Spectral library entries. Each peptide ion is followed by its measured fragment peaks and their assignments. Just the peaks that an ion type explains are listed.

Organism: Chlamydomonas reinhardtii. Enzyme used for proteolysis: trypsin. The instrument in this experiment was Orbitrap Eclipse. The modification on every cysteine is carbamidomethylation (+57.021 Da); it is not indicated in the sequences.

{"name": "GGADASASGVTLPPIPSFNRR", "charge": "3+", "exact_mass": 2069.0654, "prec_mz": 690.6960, "masses": [186.087,283.104,301.114,344.157,354.140,372.152,388.712,441.174,459.184,530.221,542.307,598.850,649.373,649.874,684.694,685.027,698.906,699.409,727.417,770.933,806.452,806.953,849.968,885.486,942.999,978.516,1066.581,1083.605], "heights": [99,74,242,111,59,180,86,126,118,69,493,102,289,328,102,194,128,187,608,868,628,728,999,365,224,73,86,88], "ion": ["b3","b4-H2O","b4","a5","b5-H2O","b5","y6++","b6-H2O","b6","b7","y9++","y10++","y11++","y11++ M+1","parent-H2O+++","parent-NH3+++","y12++","y12++ M+1","y13++","y14++","y15++","y15++ M+1","y16++","y17++","y18++","y19++","y9-NH3","y9"]}
Reliability: 0.99

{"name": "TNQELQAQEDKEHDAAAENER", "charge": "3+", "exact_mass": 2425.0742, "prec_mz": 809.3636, "masses": [175.119,216.098,258.108,327.130,344.156,418.204,456.173,473.199,506.725,586.284,618.284,635.296,689.322,692.808,737.670,757.328,760.359,803.362,803.691,812.353,812.847,821.360,848.371,856.877,875.385,911.901,912.396,920.906,977.448,1012.444,1041.970,1097.488,1105.998,1141.487,1513.650], "heights": [203,311,178,155,333,186,202,428,188,122,166,171,274,179,241,137,548,412,999,146,304,221,113,919,524,288,554,649,997,421,739,283,297,205,119], "ion": ["y1","b2","internal QE","b3-NH3","b3","y3","b4-NH3","b4","y9++","b5","y5","y11++","y6","y12++","y19+++","y13++","y7","parent-H2O+++","parent-NH3+++","y14-H2O++","y14-NH3++","y14++","y15-NH3++","y15++","y8","y16-H2O++","y16-NH3++","y16++","y17++","y9","y18++","y19-NH3++","y19++","y10","y13"]}
Reliability: 0.99